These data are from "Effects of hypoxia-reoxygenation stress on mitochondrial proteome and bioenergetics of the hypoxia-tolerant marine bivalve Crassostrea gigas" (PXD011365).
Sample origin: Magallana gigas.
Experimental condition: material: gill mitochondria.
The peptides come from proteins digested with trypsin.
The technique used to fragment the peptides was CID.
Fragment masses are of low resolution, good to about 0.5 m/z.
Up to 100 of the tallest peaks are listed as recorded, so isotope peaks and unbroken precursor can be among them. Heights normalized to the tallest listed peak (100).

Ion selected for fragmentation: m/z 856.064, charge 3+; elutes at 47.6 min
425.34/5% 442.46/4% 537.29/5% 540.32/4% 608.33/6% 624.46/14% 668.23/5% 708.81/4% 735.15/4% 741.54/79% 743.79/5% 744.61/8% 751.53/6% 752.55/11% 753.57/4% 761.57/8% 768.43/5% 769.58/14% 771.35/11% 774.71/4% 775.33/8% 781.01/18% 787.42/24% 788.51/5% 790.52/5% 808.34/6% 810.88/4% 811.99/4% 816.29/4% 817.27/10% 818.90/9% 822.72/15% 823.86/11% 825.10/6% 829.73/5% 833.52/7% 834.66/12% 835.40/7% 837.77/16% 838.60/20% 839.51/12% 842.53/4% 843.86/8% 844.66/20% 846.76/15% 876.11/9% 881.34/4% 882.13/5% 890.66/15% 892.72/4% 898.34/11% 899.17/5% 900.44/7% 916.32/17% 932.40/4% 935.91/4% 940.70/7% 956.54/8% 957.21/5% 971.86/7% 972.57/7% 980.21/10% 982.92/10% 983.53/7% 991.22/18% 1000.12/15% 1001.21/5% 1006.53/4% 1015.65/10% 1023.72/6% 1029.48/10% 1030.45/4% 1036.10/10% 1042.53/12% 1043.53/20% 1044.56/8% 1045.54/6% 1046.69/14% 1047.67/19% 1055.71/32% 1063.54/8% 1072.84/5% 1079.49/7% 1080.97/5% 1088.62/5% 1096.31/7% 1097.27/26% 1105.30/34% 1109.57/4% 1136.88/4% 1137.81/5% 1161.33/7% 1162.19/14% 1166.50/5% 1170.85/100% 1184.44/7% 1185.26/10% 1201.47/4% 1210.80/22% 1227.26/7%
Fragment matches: 537.29: y4, 624.46: y5, 769.58: y12^2, 781.01: y19^3, 787.42: y6, 788.51: y6+i, 818.90: y13^2, 876.11: y14^2, 890.66: b15^2, 898.34: y7-18, 899.17: y7-18+i, 916.32: y7, 991.22: y16^2, 1015.65: b17^2, 1029.48: b9, 1030.45: b9+i, 1046.69: y17-18^2, 1055.71: y17^2, 1079.49: y8, 1105.30: y18^2, 1166.50: y9, 1170.85: y19^2, 1210.80: b20^2
Possible sequences:
1. ILMVETENVKDQSYEYSDQM[Oxidation]K (confidence 98%)
PTMs: oxidation on M20
Calculated mass: 2565.1615 Da
Explained intensity: 37%
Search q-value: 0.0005
Order not fixed by the main ion series: T6-E7, K10-Q12, D18-M20